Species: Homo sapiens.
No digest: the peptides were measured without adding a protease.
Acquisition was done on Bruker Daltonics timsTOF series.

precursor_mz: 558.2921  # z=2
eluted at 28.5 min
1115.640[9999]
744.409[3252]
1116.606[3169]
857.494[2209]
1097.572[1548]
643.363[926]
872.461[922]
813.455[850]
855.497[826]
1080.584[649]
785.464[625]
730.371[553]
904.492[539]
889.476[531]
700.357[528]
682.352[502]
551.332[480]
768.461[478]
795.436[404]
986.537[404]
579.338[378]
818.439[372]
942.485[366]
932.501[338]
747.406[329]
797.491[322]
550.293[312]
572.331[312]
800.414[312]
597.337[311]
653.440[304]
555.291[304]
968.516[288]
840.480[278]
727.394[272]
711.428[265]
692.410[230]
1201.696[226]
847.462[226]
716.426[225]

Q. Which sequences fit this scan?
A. EEITARLHF, probability 99%

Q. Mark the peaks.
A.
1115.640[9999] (unknown)
744.409[3252] (y6)
1116.606[3169] (unknown)
857.494[2209] (y7)
1097.572[1548] (unknown)
643.363[926] (y5)
872.461[922] (unknown)
813.455[850] (unknown)
855.497[826] (unknown)
1080.584[649] (unknown)
785.464[625] (unknown)
730.371[553] (unknown)
904.492[539] (unknown)
889.476[531] (unknown)
700.357[528] (b6)
682.352[502] (b6-H2O)
551.332[480] (unknown)
768.461[478] (unknown)
795.436[404] (b7-H2O)
986.537[404] (y8)
579.338[378] (unknown)
818.439[372] (unknown)
942.485[366] (unknown)
932.501[338] (unknown)
747.406[329] (unknown)
797.491[322] (unknown)
550.293[312] (unknown)
572.331[312] (y4)
800.414[312] (unknown)
597.337[311] (unknown)
653.440[304] (unknown)
555.291[304] (unknown)
968.516[288] (y8-H2O)
840.480[278] (unknown)
727.394[272] (unknown)
711.428[265] (unknown)
692.410[230] (unknown)
1201.696[226] (unknown)
847.462[226] (unknown)
716.426[225] (unknown)

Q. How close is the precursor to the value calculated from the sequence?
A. Error in ppm: -6.7 (calculated m/z 558.2958).